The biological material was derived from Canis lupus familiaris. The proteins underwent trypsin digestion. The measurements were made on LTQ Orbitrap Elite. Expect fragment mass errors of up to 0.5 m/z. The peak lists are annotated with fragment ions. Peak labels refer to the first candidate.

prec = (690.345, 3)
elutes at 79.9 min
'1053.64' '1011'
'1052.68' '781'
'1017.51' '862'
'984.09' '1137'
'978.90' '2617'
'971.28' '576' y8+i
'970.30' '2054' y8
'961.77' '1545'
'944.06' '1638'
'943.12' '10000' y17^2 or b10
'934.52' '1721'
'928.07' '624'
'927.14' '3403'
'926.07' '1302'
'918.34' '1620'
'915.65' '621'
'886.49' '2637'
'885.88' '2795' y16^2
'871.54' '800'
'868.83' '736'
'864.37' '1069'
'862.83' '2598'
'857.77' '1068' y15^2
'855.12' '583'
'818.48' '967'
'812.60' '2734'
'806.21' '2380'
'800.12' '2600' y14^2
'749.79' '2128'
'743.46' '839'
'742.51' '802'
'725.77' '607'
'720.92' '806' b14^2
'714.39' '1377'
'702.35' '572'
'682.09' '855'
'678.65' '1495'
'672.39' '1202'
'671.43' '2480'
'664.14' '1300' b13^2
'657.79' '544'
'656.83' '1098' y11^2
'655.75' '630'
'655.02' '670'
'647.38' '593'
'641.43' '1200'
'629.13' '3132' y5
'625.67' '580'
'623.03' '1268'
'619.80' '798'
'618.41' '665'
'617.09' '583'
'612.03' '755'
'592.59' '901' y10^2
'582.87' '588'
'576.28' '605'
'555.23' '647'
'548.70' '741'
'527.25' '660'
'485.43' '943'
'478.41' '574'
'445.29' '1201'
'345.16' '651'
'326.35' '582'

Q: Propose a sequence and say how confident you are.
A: LANGDTANEGRVEIFYSGR
Confidence: firm

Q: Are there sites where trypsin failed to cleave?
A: Missed sites: 1, after R11.